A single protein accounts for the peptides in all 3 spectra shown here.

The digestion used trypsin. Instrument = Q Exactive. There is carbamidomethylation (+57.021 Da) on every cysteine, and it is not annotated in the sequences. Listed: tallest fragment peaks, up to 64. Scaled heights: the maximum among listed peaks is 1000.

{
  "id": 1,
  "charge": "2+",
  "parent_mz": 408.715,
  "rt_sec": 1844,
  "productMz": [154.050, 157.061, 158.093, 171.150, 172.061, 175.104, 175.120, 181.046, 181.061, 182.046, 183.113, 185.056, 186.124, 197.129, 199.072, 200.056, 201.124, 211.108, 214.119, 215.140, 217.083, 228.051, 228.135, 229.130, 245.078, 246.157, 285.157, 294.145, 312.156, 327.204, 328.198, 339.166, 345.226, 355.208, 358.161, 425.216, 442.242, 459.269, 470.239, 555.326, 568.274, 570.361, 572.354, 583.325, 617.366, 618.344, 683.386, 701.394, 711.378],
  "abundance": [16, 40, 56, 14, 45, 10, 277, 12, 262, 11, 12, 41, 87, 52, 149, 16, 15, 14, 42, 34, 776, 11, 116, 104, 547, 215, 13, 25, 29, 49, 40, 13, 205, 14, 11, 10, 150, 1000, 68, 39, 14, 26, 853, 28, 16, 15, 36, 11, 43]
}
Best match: DEINVAR, 0.99
Peaks accounted for: 459.269 = y4, 572.354 = y5, 217.083 = a2, 245.078 = b2, 175.120 = y1, 246.157 = y2, 345.226 = y3, 442.242 = y4-NH3, 228.135 = IN internal, 229.130 = y2-NH3, 186.124 = NV-CO internal, 158.093 = y1-NH3, 327.204 = INV internal, 214.119 = NV internal, 328.198 = y3-NH3, 555.326 = y5-NH3, 683.386 = y6-H2O, 285.157 = NVA internal, 358.161 = b3, 701.394 = y6

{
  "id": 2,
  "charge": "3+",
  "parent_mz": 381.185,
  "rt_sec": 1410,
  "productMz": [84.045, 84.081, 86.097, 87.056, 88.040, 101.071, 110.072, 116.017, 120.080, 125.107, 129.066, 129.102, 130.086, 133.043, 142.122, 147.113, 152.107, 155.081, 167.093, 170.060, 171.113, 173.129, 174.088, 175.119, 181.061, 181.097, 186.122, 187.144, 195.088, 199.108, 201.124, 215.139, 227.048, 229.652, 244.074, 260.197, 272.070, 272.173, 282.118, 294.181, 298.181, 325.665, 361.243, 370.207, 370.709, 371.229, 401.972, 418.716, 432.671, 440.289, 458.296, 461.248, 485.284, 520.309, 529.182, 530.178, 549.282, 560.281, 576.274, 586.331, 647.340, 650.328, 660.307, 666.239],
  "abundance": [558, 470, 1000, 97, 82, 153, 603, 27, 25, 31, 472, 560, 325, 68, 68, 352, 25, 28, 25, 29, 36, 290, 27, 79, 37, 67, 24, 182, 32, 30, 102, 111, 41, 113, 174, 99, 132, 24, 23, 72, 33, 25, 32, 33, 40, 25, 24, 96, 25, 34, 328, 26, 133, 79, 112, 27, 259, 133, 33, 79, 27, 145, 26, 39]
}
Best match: QCNSGHPTLK, 0.99
Peaks accounted for: 86.097 = immonium L/I, 110.072 = immonium H, 129.102 = y1-H2O, 84.045 = immonium Q-NH3, 84.081 = immonium K-NH3, 147.113 = y1, 458.296 = y4, 130.086 = y1-NH3, 187.144 = TL-CO internal, 101.071 = a1, 272.070 = b2-NH3, 229.652 = y4 2+, 529.182 = b5-H2O, 215.139 = TL internal, 260.197 = y2, 87.056 = immonium N, 418.716 = y8-NH3 2+, 133.043 = immonium C(cam), 181.097 = PT-H2O internal, 666.239 = b6-H2O, 171.113 = PT-CO internal, 440.289 = y4-H2O, 298.181 = y5 2+, 370.207 = y7 2+, 195.088 = GH internal, 361.243 = y3, 199.108 = PT internal, 167.093 = GH-CO internal, 432.671 = b8-H2O 2+, 282.118 = SGH internal

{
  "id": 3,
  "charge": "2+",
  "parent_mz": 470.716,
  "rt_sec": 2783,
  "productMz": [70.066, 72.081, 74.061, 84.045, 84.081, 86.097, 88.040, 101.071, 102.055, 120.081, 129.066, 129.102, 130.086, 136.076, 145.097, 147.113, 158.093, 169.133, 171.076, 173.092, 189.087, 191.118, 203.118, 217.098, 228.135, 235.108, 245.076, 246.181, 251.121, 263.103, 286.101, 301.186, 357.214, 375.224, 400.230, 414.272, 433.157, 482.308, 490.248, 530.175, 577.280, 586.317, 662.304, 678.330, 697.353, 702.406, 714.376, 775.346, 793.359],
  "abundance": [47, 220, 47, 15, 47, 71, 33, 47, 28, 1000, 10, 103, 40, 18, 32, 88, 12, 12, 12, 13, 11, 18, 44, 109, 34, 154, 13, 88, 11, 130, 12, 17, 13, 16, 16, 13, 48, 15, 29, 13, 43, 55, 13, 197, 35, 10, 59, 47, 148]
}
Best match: FDTSDEVK, 0.99
Peaks accounted for: 120.081 = immonium F, 72.081 = immonium V, 678.330 = y6, 235.108 = a2, 793.359 = y7, 263.103 = b2, 129.102 = y1-H2O, 147.113 = y1, 246.181 = y2, 433.157 = TSDE internal, 74.061 = immonium T, 775.346 = y7-H2O, 84.081 = immonium K-NH3, 577.280 = y5, 130.086 = y1-NH3, 88.040 = immonium D, 490.248 = y4, 102.055 = immonium E, 375.224 = y3, 84.045 = immonium E-H2O, 357.214 = y3-H2O, 245.076 = DE internal, 171.076 = TS-H2O internal, 189.087 = TS internal

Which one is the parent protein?
Solute-binding protein family 5 domain-containing protein (THAPSDRAFT_bd938, B8LEL7, Thalassiosira pseudonana).

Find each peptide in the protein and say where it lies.
QCNSGHPTLK (30-39), DEINVAR (75-81), FDTSDEVK (446-453).

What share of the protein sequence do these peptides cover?
Coverage: 25 of 624 residues, 4%.